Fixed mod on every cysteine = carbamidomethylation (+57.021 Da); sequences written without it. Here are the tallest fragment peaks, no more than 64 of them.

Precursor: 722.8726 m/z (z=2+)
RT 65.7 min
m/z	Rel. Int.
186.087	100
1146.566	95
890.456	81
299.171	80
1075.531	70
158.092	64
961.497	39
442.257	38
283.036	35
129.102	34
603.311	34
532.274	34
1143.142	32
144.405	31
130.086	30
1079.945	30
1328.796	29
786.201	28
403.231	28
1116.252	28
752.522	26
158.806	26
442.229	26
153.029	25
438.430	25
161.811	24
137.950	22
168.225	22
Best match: NAIANASSLAEVER (confidence 99%)
Mods: none
Formula: C59H101N19O23
Calculated mass: 1443.7318 Da
Error: -0.8 ppm
Explained intensity: 55%
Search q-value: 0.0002
Taxon: Sparus aurata
Order not shown by the fragments: N1-A2, S7-L9, V12-R14
Ion assignments: 186.087 [b2] | 1146.566 [y11] | 890.456 [y8] | 299.171 [b3] | 1075.531 [y10] | 158.092 [a2] | 961.497 [y9] | 603.311 [y5] | 532.274 [y4] | 403.231 [y3]

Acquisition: This one is from Sparus aurata. Recorded for this sample: material: liver; trial: net handling; time: 45 days. For digestion, trypsin was used. Tandem mass spectra were obtained on Q Exactive.